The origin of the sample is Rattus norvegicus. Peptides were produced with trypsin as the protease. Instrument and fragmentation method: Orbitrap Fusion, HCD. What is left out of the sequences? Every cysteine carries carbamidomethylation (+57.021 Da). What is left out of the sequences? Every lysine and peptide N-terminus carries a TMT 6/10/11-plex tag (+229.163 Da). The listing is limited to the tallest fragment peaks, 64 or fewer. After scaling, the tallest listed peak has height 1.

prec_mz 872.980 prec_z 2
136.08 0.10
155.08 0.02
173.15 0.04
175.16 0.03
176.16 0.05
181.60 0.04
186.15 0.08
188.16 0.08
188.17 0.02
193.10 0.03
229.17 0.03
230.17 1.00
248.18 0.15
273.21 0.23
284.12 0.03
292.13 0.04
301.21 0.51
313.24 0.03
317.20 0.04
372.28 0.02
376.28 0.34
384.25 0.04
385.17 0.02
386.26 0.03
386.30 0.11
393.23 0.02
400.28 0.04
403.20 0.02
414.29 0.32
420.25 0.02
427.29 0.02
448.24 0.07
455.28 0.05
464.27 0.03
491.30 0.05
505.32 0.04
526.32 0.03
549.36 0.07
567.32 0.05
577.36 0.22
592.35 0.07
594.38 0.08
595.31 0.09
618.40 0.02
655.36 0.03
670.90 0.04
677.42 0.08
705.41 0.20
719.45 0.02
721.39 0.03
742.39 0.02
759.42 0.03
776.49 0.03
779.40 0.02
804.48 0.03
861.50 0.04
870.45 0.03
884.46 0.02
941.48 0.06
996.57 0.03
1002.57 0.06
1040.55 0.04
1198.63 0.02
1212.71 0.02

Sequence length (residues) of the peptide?
11 residues.

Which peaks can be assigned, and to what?
136.08 -> imm Y, 230.17 -> tag ion, 273.21 -> a1, 292.13 -> internal-YQ, 301.21 -> b1, 376.28 -> y1, 386.30 -> a2, 414.29 -> b2, 491.30 -> y2, 549.36 -> a3, 577.36 -> b3, 592.35 -> y3, 677.42 -> a4, 705.41 -> b4, 721.39 -> y4, 776.49 -> a5, 804.48 -> b5, 861.50 -> b6, 884.46 -> y5, 941.48 -> y6, 1040.55 -> y7

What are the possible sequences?
ALYQVGYETDK - 99%

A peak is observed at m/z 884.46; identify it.
Identity of m/z 884.46: y5 - the last 5 residues (YETDK), charge 1+.